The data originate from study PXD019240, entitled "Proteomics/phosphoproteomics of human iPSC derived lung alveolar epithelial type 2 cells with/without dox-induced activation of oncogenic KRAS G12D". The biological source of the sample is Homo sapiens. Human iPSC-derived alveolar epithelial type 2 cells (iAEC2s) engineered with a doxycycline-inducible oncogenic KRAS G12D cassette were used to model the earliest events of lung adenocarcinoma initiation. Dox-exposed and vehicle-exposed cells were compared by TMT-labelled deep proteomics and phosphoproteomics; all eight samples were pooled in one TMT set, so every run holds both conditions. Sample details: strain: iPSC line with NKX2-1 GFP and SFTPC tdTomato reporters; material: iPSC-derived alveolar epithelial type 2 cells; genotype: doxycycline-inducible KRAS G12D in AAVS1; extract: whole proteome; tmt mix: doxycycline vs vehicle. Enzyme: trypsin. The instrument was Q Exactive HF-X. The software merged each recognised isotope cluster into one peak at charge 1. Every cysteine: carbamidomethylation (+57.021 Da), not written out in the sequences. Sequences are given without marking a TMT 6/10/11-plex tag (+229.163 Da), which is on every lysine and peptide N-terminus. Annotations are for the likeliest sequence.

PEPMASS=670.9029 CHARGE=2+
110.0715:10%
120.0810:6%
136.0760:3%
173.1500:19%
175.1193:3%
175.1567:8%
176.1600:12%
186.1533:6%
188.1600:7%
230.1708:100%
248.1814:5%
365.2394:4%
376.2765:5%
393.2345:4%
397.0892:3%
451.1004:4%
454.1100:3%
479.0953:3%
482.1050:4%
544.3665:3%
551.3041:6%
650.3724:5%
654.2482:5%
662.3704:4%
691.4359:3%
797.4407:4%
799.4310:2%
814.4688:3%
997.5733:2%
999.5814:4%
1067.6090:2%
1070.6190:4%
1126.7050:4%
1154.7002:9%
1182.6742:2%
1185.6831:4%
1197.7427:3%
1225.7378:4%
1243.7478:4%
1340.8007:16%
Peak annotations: [(120.0810, "immonium F"), (136.0760, "immonium Y"), (230.1708, "intact tag"), (365.2394, "a1"), (393.2345, "b1"), (544.3665, "y3"), (551.3041, "b3"), (650.3724, "b4"), (691.4359, "y4"), (797.4407, "b5"), (1126.7050, "a6"), (1154.7002, "b6"), (1197.7427, "a7"), (1225.7378, "b7"), (1340.8007, "precursor")]
Interpretation: YGTVFKAP (99%)
PTMs: only the fixed ones
Formula: C59[13C]8H103N11[15N]2O15
Bond coverage: 6 of 7
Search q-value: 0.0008
Species: Homo sapiens
Order taken from the database: G2-T3